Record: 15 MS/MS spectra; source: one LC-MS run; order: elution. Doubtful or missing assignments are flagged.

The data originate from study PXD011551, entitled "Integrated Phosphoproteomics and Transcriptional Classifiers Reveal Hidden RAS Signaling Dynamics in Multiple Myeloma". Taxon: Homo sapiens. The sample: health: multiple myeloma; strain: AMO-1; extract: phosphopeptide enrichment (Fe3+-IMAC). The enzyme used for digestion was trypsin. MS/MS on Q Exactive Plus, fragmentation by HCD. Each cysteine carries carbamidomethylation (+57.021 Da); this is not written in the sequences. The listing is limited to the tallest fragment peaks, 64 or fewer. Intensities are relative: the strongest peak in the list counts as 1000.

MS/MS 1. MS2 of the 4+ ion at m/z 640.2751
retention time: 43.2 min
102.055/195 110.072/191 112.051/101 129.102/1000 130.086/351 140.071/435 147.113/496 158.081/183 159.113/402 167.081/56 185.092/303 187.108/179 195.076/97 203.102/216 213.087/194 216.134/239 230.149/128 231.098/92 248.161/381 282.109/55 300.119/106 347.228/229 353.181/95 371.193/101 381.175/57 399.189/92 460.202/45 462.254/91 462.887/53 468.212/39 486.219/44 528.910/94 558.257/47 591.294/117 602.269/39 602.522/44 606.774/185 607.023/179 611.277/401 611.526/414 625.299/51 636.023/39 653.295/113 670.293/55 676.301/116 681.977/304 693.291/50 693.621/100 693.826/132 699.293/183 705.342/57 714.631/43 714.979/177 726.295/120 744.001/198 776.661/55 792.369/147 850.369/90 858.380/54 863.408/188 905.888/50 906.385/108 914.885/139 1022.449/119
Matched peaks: 129.102 [y1-H2O], 147.113 [y1], 159.113 [internal SV-CO], 248.161 [y2], 130.086 [y1-NH3], 216.134 [internal SK], 347.228 [y3], 203.102 [a2], 102.055 [a1], 213.087 [b2-H2O], 110.072 [immonium H], 863.408 [y8], 187.108 [internal SV], 792.369 [y7], 914.885 [y16-H3PO4++], 693.826 [y12++], 230.149 [y2-H2O], 1022.449 [y18-H3PO4++], 591.294 [y5], 300.119 [b3-H2O], 231.098 [b2], 399.189 [b4-H2O], 462.254 [y4], 850.369 [y15-H3PO4++], 705.342 [y6], 776.661 [y20+++], 858.380 [b8-H2O], 462.887 [y12+++], 625.299 [y11++], 460.202 [internal SKED], 486.219 [b5-H2O], 714.631 [y18+++], 636.023 [precursor-NH3++++]
Top hit: ETSVSKEDT(+79.97)DHEEKASNEDVTK
Conf.: 0.70
Close rivals: ETSVS(+79.97)KEDTDHEEKASNEDVTK, probability 0.15; ETS(+79.97)VSKEDTDHEEKASNEDVTK, probability 0.10
The peaks do not settle the modification site.
Protein: PC4 and SFRS1-interacting protein (PSIP1, O75475)
Neutral mass: 2557.071 Da

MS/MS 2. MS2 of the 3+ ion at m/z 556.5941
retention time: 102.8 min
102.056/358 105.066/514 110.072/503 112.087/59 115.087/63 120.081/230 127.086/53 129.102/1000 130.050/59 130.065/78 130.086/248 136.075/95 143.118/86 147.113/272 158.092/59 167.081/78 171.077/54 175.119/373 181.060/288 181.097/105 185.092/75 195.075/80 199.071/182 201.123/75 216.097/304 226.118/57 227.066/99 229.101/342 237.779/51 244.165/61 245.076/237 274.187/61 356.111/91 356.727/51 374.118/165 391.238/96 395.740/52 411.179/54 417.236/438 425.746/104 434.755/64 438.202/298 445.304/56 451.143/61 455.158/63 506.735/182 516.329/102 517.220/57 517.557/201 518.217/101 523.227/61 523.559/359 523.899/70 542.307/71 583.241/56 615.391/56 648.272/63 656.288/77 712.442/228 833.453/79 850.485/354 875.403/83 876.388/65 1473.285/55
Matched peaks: 175.119 [y1], 102.056 [immonium E], 216.097 [b2], 712.442 [y6], 199.071 [b2-NH3], 516.329 [y4], 391.238 [y7-H3PO4++], 434.755 [y8-H3PO4++], 274.187 [y2], 112.087 [immonium R-NH3], 158.092 [y1-NH3], 615.391 [y5], 356.727 [y6++]
Top hit: SQEDEISS(+79.97)PVNKVR
Conf.: 0.90
Close rivals: SQEDEIS(+79.97)SPVNKVR, probability 0.10
The peaks do not settle the modification site.
Share of listed intensity explained: 20%
Protein: Telomere-associated protein RIF1 (RIF1, Q5UIP0)
Neutral mass: 1666.760 Da

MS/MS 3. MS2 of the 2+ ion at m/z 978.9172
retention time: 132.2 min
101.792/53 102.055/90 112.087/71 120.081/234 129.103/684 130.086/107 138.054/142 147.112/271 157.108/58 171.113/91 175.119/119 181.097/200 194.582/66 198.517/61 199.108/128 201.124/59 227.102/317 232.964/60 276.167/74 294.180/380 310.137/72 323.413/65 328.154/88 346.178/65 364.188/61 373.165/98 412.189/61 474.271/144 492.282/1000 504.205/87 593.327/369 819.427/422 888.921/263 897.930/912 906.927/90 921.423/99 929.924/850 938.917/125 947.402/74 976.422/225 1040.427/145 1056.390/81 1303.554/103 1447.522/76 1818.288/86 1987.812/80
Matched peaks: 492.282 [y4], 929.924 [precursor-H3PO4++], 129.103 [y1-H2O], 819.427 [y7], 294.180 [y2], 593.327 [y5], 227.102 [internal PE], 147.112 [y1], 120.081 [immonium F], 181.097 [internal TP-H2O], 1040.427 [b9-H3PO4], 474.271 [y4-H2O], 199.108 [internal TP], 130.086 [y1-NH3], 373.165 [b3-H3PO4], 171.113 [internal TP-CO], 102.055 [immonium E], 504.205 [b4-H3PO4], 1447.522 [b12-H2O], 276.167 [y2-H2O], 112.087 [immonium R-NH3], 346.178 [internal PTF]
Top hit: RM(+15.99)S(+79.97)MYSQGTPETPTFK
Conf.: 0.55
Close rivals: RM(+15.99)SMYSQGT(+79.97)PETPTFK, probability 0.15; RM(+15.99)SMYS(+79.97)QGTPETPTFK, probability 0.10; RMS(+79.97)M(+15.99)YSQGTPETPTFK, probability 0.10
The peaks do not settle the modification site.
Protein: Rho family-interacting cell polarization regulator 2 (RIPOR2, Q9Y4F9)
Neutral mass: 1955.820 Da

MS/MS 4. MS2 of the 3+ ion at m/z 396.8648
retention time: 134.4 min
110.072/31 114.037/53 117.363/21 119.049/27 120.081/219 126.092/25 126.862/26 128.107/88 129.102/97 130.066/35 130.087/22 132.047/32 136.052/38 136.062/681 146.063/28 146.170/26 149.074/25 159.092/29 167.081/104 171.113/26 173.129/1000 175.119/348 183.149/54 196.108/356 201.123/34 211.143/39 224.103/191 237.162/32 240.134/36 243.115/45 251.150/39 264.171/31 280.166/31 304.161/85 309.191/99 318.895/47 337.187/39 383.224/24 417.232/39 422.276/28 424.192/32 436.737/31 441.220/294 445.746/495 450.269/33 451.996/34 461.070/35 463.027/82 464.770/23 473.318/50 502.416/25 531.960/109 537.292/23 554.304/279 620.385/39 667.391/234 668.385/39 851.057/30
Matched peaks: 173.129 [a2], 445.746 [y8-H3PO4++], 175.119 [y1], 441.220 [y3], 554.304 [y4], 667.391 [y5], 304.161 [y2], 183.149 [internal PL-CO], 211.143 [internal PL], 251.150 [internal LH], 417.232 [y7-H3PO4++], 240.134 [b3-H2O], 201.123 [b2], 424.192 [y3-NH3], 110.072 [immonium H], 171.113 [internal LG]
Top hit: SLGS(+79.97)PLLHER
Conf.: 0.99
Close rivals: n/a
Share of listed intensity explained: 50%
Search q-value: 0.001
Protein: TRAF family member-associated NF-kappa-B activator (TANK, Q92844)
Neutral mass: 1187.573 Da

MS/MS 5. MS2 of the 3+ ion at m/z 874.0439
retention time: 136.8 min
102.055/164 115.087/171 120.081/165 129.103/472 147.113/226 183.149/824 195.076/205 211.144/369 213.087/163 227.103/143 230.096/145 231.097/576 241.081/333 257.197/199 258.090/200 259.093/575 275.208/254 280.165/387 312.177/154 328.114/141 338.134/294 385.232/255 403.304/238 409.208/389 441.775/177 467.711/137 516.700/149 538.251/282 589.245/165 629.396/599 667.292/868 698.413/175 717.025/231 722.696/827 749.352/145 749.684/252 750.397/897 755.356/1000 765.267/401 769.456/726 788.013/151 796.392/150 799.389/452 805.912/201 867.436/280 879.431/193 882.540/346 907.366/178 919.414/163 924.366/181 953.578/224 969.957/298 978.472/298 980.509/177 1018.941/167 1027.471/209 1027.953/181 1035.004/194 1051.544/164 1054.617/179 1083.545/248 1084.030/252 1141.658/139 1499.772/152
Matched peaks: 750.397 [y14-H3PO4++], 667.292 [b6-H3PO4], 183.149 [internal PL-CO], 769.456 [y7-H3PO4], 629.396 [y5], 231.097 [a2], 259.093 [b2], 129.103 [y1-H2O], 799.389 [y14++], 765.267 [b6], 211.144 [internal PL], 882.540 [y8-H3PO4], 241.081 [b2-H2O], 338.134 [b3-H2O], 538.251 [b5-H3PO4], 867.436 [y7], 385.232 [y7-H3PO4++], 275.208 [y2], 403.304 [y3], 147.113 [y1], 953.578 [y9-H3PO4], 1027.471 [y18-H3PO4++], 258.090 [internal PC], 257.197 [y2-H2O], 879.431 [y16-H3PO4++], 1054.617 [y10-H3PO4], 441.775 [y8-H3PO4++], 980.509 [y8], 698.413 [y6-H3PO4], 1051.544 [y9], 102.055 [a1], 919.414 [y16-H2O++], 1499.772 [y14-H3PO4], 788.013 [y20+++], 796.392 [y6], 230.096 [internal PC-CO], 227.103 [internal EP], 1141.658 [y11-H3PO4]
Top hit: EEPLS(+79.97)EEEPCTSTAIAS(+79.97)PEKKK
Conf.: 0.99
Close rivals: n/a
Share of listed intensity explained: 64%
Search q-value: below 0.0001
Protein: Nucleolar protein 58 (NOP58, Q9Y2X3)
Neutral mass: 2619.110 Da

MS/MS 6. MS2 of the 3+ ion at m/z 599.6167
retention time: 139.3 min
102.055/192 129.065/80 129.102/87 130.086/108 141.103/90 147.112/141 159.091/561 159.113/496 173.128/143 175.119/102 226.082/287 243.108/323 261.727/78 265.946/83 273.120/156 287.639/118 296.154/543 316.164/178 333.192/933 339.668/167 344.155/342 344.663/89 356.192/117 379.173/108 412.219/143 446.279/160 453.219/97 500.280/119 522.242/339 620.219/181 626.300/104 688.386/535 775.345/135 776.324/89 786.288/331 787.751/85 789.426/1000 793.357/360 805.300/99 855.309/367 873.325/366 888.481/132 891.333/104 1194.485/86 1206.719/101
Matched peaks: 789.426 [y7], 333.192 [y2], 159.091 [immonium W], 688.386 [y6], 344.155 [internal TGNA], 243.108 [internal GNA], 226.082 [b2-H2O], 102.055 [a1], 620.219 [b5-H2O], 316.164 [y2-NH3], 446.279 [y3], 273.120 [internal TGN], 147.112 [y1], 888.481 [y8], 500.280 [y4-NH3], 356.192 [internal GNAL], 130.086 [y1-NH3], 891.333 [b8-H2O], 805.300 [b7-NH3], 453.219 [b4-H2O], 129.102 [y1-H2O]
Top hit: ENARS(+79.97)PSSVTGNALWK
Conf.: 0.85
Close rivals: none of these, probability 0.15
Share of listed intensity explained: 56%
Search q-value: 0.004
Protein: Telomeric repeat-binding factor 2-interacting protein 1 (TERF2IP, Q9NYB0)
Neutral mass: 1795.828 Da

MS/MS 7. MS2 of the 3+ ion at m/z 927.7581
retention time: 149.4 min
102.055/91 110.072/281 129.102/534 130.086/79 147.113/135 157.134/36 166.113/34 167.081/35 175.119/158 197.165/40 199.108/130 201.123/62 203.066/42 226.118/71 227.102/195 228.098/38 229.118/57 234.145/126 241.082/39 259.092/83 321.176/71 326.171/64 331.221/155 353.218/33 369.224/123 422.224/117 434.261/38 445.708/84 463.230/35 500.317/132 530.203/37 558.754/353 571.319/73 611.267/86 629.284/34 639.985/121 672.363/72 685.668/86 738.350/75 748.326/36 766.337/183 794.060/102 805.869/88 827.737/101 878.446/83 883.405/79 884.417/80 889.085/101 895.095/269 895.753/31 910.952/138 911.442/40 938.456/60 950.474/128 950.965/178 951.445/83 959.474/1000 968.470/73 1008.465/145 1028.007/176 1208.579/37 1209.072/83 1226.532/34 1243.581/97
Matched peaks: 959.474 [y17-H3PO4++], 558.754 [y9++], 110.072 [immonium H], 895.095 [precursor-H3PO4+++], 227.102 [internal PE], 766.337 [b7], 1028.007 [y18-H3PO4++], 175.119 [y1], 331.221 [y2], 1008.465 [y17++], 910.952 [y16-H3PO4++], 199.108 [internal TP], 102.055 [immonium E], 611.267 [b6-H2O], 445.708 [y7++], 326.171 [internal PEV], 201.123 [internal IS], 229.118 [internal EV], 203.066 [b2], 748.326 [b7-H2O], 463.230 [internal PEVH], 629.284 [b6], 166.113 [y2++]
Top hit: SDTPEVHPPLPISQS(+79.97)PENESNDRR
Conf.: 0.80
Close rivals: SDTPEVHPPLPIS(+79.97)QSPENESNDRR, probability 0.10
The peaks do not settle the modification site.
Protein: Histone-lysine N-methyltransferase 2A (KMT2A, Q03164)
Neutral mass: 2780.252 Da

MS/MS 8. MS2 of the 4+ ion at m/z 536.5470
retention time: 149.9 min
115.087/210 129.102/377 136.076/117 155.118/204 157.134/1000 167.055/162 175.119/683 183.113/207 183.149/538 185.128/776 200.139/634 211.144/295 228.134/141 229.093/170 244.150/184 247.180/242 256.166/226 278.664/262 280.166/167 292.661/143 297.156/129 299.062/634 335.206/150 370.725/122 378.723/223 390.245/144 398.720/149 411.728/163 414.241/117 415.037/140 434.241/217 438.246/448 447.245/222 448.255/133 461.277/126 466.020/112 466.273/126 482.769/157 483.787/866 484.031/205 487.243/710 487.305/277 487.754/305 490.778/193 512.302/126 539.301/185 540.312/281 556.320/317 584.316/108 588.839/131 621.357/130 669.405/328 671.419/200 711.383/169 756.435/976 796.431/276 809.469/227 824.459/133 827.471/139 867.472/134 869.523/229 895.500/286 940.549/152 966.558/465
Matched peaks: 157.134 [a2], 756.435 [y7-H3PO4], 483.787 [y9-H3PO4++], 185.128 [b2], 175.119 [y1], 183.149 [internal PL-CO], 669.405 [y6-H3PO4], 556.320 [y5-H3PO4], 211.144 [internal PL], 540.312 [b10++], 278.664 [y5-H3PO4++], 869.523 [y8-H3PO4], 256.166 [b3], 378.723 [y7-H3PO4++], 490.778 [b9++], 244.150 [y4++], 335.206 [y6-H3PO4++], 390.245 [y3], 588.839 [b11++]
Top hit: LAALKRPDDVPLSLS(+79.97)PSKR
Conf.: 0.99
Close rivals: n/a
Share of listed intensity explained: 44%
Protein: Leucine-rich repeat and WD repeat-containing protein 1 (LRWD1, Q9UFC0)
Neutral mass: 2142.159 Da

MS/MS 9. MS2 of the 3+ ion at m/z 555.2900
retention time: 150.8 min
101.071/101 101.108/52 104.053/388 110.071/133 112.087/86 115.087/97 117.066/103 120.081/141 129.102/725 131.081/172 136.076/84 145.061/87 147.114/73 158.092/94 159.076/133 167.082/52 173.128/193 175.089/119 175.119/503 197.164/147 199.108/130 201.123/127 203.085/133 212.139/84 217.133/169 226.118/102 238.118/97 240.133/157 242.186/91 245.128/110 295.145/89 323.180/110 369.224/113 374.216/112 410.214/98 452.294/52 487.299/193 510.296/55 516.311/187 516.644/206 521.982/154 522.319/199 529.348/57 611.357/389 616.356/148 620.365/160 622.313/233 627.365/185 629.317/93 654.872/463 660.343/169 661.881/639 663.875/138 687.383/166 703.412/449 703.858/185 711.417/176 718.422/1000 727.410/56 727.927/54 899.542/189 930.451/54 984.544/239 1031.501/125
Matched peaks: 175.119 [y1], 654.872 [y12-H3PO4++], 703.412 [y6], 611.357 [y11-H3PO4++], 899.542 [y8], 703.858 [y12++], 711.417 [y13-H3PO4++], 660.343 [y11++], 240.133 [b3-H2O], 117.066 [a2], 101.071 [immonium Q], 158.092 [y1-NH3], 145.061 [b2], 112.087 [immonium R-NH3], 529.348 [y4]
Top hit: GSLSPRS(+79.97)PVSSLQIR
Conf.: 0.95
Close rivals: n/a
Share of listed intensity explained: 28%
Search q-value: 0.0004
Protein: Protein AF-10 (MLLT10, P55197)
Neutral mass: 1662.848 Da

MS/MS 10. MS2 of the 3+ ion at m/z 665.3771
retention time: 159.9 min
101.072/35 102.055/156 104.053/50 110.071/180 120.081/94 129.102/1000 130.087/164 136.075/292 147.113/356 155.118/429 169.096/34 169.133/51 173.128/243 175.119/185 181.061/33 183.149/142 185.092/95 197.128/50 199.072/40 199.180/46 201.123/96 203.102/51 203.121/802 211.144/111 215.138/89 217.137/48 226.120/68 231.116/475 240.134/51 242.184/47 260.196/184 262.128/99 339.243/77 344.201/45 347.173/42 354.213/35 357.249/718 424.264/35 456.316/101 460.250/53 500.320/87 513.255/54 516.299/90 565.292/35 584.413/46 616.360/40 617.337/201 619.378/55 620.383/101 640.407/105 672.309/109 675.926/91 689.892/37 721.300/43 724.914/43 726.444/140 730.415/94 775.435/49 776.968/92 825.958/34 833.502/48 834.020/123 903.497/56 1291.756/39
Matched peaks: 129.102 [y1-H2O], 203.121 [a2], 357.249 [y3], 231.116 [b2], 147.113 [y1], 617.337 [b6], 260.196 [y2], 130.087 [y1-NH3], 183.149 [internal PL-CO], 726.444 [y15-H3PO4++], 211.144 [internal PL], 640.407 [y13-H3PO4++], 456.316 [y4], 185.092 [internal TT-H2O], 776.968 [y16-H3PO4++], 675.926 [y14-H3PO4++], 215.138 [internal LT], 169.133 [internal VP-CO], 203.102 [internal TT], 104.053 [immonium M], 197.128 [internal VP], 775.435 [y15++], 242.184 [y2-H2O], 584.413 [y5], 344.201 [b3], 724.914 [y14++], 825.958 [y16++]
Top hit: VMLTTAGGTKGT(+79.97)VIKVPLK
Conf.: 0.60
Close rivals: VMLTTAGGT(+79.97)KGTVIKVPLK, probability 0.40
The peaks do not settle the modification site.
Protein: Unconventional myosin-VI (MYO6, Q9UM54)
Neutral mass: 1993.109 Da

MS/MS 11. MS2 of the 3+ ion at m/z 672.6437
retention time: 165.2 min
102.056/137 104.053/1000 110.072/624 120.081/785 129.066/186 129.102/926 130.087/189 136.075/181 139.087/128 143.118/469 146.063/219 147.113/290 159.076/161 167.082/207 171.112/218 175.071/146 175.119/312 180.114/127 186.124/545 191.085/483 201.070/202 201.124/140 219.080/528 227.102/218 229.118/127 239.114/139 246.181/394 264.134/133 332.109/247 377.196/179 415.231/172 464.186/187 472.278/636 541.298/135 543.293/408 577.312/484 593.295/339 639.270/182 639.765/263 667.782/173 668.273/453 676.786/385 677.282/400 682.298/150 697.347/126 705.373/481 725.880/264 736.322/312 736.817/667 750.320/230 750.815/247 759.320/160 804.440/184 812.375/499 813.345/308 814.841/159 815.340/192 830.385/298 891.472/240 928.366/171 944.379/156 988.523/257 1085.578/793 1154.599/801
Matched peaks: 104.053 [immonium M], 1154.599 [y11-H3PO4], 1085.578 [y10], 219.080 [b2], 577.312 [y5], 191.085 [a2], 705.373 [y6], 543.293 [y10++], 175.119 [y1], 988.523 [y9], 332.109 [b3-H2O], 891.472 [y8], 201.070 [b2-H2O], 804.440 [y7], 377.196 [y3]
Top hit: MSMTGAGKS(+79.97)PPSVQSLAMR
Conf.: 0.85
Close rivals: MSMT(+79.97)GAGKSPPSVQSLAMR, probability 0.10
The peaks do not settle the modification site.
Share of listed intensity explained: 32%
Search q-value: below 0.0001
Protein: Histone-lysine N-methyltransferase EHMT2 (EHMT2, Q96KQ7)
Neutral mass: 2014.909 Da

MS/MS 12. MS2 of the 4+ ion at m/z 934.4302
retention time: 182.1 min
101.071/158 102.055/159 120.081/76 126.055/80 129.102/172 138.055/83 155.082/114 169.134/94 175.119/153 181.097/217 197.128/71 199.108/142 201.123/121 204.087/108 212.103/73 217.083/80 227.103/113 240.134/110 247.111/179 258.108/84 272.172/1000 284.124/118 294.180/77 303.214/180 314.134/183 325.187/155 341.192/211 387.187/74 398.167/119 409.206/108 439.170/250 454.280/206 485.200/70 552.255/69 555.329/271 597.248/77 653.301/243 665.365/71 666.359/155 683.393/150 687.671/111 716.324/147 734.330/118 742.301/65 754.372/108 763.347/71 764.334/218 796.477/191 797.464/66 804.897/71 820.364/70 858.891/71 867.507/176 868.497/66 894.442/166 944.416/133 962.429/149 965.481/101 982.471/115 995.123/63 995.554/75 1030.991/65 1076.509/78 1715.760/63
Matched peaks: 272.172 [y2], 555.329 [y5-H3PO4], 439.170 [y3], 653.301 [y5], 764.334 [y6-NH3], 341.192 [y3-H3PO4], 454.280 [y4-H3PO4], 314.134 [internal EPS], 867.507 [y8-H3PO4], 894.442 [y7], 102.055 [a1], 101.071 [immonium Q], 325.187 [internal PVQ], 175.119 [y1], 962.429 [b8], 716.324 [b6-H2O], 199.108 [internal EP-CO], 944.416 [b8-H2O], 398.167 [internal PGEN], 284.124 [internal PGE], 734.330 [b6], 155.082 [internal PG], 227.103 [internal EP], 240.134 [b2-H2O], 965.481 [y8], 169.134 [internal PV-CO], 258.108 [internal QE], 217.083 [internal ES], 1076.509 [y9-NH3], 597.248 [internal PESPGE], 995.554 [y9-H3PO4], 387.187 [b3], 197.128 [internal PV], 763.347 [y6-H2O], 804.897 [y15-H3PO4++], 485.200 [internal PGENS], 552.255 [y4]
Top hit: EKEPSYPMPVQETQAPESPGENSEQALQTLS(+79.97)PR
Conf.: 0.90
Close rivals: n/a
Share of listed intensity explained: 67%
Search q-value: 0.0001
Protein: Mitochondrial antiviral-signaling protein (MAVS, Q7Z434)
Neutral mass: 3733.692 Da

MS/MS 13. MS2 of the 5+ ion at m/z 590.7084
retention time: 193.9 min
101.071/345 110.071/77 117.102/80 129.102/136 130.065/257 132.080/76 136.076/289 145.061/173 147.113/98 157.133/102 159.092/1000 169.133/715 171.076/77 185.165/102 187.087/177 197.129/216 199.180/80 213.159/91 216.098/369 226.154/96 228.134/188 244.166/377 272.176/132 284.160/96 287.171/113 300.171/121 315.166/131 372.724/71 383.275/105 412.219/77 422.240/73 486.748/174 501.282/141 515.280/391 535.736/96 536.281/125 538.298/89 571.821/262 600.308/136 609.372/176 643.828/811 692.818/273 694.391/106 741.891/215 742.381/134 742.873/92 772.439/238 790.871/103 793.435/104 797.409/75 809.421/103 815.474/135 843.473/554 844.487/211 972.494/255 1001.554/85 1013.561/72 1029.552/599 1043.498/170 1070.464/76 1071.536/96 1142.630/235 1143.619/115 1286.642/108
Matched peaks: 159.092 [immonium W], 643.828 [y13-H3PO4++], 169.133 [internal PV-CO], 1029.552 [b8], 843.473 [b7], 515.280 [b8++], 244.166 [y2], 216.098 [internal SGA], 101.071 [immonium Q], 136.076 [immonium Y], 692.818 [y13++], 571.821 [b9++], 972.494 [y9-H3PO4], 772.439 [b6], 1142.630 [b9], 197.129 [internal PV], 741.891 [y15-H3PO4++], 228.134 [internal VQ], 609.372 [b5], 486.748 [y9-H3PO4++], 145.061 [internal SG], 600.308 [y12-H3PO4++], 129.102 [y1-H2O], 815.474 [a7], 272.176 [internal WI-CO], 315.166 [internal VSGA], 536.281 [y10-H3PO4++], 300.171 [internal WI], 1286.642 [y13-H3PO4], 383.275 [b3], 809.421 [y8-H3PO4], 790.871 [y15++], 185.165 [internal IV-CO], 147.113 [y1], 284.160 [internal PVS], 226.154 [y2-H2O], 535.736 [y9++], 213.159 [internal IV], 538.298 [y6-H3PO4], 1001.554 [a8], 199.180 [a2], 412.219 [internal QPVS], 1070.464 [y9], 422.240 [b7++]
Top hit: LIRPEYAWIVQPVSGAVYDRPGAS(+79.97)PK
Conf.: 0.99
Close rivals: n/a
Share of listed intensity explained: 81%
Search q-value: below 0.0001
Protein: Nuclear pore complex protein Nup160 (NUP160, Q12769)
Neutral mass: 2948.506 Da

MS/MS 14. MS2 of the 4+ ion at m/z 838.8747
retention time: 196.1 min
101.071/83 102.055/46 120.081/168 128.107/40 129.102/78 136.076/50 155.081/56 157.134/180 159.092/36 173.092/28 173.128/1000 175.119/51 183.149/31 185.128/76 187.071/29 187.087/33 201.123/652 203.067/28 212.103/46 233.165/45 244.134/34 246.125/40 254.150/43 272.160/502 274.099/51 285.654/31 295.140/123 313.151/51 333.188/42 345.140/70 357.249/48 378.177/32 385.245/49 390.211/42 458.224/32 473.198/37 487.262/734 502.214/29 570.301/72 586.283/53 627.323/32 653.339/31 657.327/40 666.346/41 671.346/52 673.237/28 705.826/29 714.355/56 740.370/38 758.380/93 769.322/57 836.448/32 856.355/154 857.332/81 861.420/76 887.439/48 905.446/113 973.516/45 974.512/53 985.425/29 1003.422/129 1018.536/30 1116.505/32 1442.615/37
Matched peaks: 173.128 [a2], 487.262 [y5], 201.123 [b2], 272.160 [b3], 157.134 [internal AI-CO], 120.081 [immonium F], 856.355 [y8], 1003.422 [y9], 905.446 [y9-H3PO4], 758.380 [y8-H3PO4], 101.071 [immonium Q], 185.128 [internal AI], 570.301 [y6-H3PO4], 345.140 [internal SDAA], 769.322 [y7], 155.081 [internal PG], 671.346 [y7-H3PO4], 313.151 [internal PGGT], 175.119 [y1], 136.076 [immonium Y], 385.245 [b4], 357.249 [a4], 212.103 [internal PGG], 254.150 [b3-H2O], 390.211 [y4], 333.188 [y3], 244.134 [y5++], 1116.505 [y10], 285.654 [y6-H3PO4++], 1018.536 [y10-H3PO4], 705.826 [y14-H2O++], 187.071 [internal DA], 502.214 [y9++], 203.067 [internal SD], 673.237 [internal PHDYC]
Top hit: TVAISDAAQLPHDYCTT(+79.97)PGGTLFSTT(+79.97)PGGTR
Conf.: 0.45
Close rivals: TVAIS(+79.97)DAAQLPHDYCTTPGGTLFSTT(+79.97)PGGTR, probability 0.20; TVAISDAAQLPHDYCT(+79.97)TPGGTLFSTT(+79.97)PGGTR, probability 0.15; TVAISDAAQLPHDYCTTPGGT(+79.97)LFSTT(+79.97)PGGTR, probability 0.10; none of these, probability 0.10
The peaks do not settle the modification site.
Protein: Eukaryotic translation initiation factor 4E-binding protein 2 (EIF4EBP2, Q13542)
Neutral mass: 3351.470 Da

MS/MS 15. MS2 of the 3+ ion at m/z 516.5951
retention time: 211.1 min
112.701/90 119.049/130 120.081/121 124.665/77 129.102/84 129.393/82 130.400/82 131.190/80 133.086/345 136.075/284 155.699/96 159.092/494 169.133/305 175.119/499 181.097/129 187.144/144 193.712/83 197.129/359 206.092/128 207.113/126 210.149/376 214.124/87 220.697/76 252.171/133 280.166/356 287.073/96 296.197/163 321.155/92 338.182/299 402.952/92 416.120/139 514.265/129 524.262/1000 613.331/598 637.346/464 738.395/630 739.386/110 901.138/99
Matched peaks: 524.262 [y3], 738.395 [y5], 613.331 [b6-H3PO4], 175.119 [y1], 159.092 [immonium W], 637.346 [y4], 197.129 [internal PV], 169.133 [internal PV-CO], 338.182 [y2], 136.075 [immonium Y], 296.197 [internal PVV], 416.120 [b3], 514.265 [b5-H3PO4], 207.113 [a2], 321.155 [y2-NH3]
Top hit: AYT(+79.97)PVVVTLWYR
Conf.: 0.98
Close rivals: n/a
Share of listed intensity explained: 64%
Protein: Cyclin-dependent kinase 11B (CDK11B, P21127)
Neutral mass: 1546.763 Da